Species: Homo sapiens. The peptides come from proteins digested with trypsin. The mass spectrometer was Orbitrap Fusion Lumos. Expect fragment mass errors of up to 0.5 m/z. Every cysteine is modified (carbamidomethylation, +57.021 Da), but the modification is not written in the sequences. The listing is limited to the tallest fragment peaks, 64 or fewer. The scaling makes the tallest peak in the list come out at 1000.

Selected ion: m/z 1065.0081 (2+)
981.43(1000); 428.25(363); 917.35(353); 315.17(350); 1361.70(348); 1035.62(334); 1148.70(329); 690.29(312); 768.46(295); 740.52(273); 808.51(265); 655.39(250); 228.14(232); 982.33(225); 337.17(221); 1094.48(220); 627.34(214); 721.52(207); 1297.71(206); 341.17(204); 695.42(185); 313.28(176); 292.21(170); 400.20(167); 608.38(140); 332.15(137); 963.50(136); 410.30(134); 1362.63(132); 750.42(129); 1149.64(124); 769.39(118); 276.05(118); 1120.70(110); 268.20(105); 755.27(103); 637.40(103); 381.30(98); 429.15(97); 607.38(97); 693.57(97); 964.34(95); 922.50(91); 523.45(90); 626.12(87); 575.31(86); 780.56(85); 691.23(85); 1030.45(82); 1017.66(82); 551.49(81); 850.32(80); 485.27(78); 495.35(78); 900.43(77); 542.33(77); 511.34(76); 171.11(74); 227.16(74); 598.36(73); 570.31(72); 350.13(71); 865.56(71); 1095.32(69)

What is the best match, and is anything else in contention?
GLGLPGCIPGLLPENSM[Oxidation]DCI - 98%

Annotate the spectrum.
b2 = 171.11, b3 = 228.14, y2 = 292.21, a4 = 313.28, b4 = 341.17, a5 = 410.30, b6 = 495.35, a7 = 627.34, b7-H2O = 637.40, b7 = 655.39, a8 = 740.52, b8-H2O = 750.42, y6 = 755.27, b8 = 768.46, b8 13C = 769.39, b9 = 865.56, b10 = 922.50, y8-H2O = 963.50, y8-H2O 13C = 964.34, y8 = 981.43, y8 13C = 982.33, b11-H2O = 1017.66, b11 = 1035.62, y9 = 1094.48, y9 13C = 1095.32, a12 = 1120.70, b12 = 1148.70, b12 13C = 1149.64, y12 = 1361.70, y12 13C = 1362.63

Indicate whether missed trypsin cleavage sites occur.
No, none.

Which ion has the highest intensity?
The peak at m/z 981.43 is assigned to y8, which represents the last 8 residues (PENSMDCI), charge 1+.

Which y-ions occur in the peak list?
y2, y6, y8, y9 and y12.

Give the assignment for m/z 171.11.
The peak at m/z 171.11 belongs to b2, i.e. the first 2 residues (GL), charge 1+.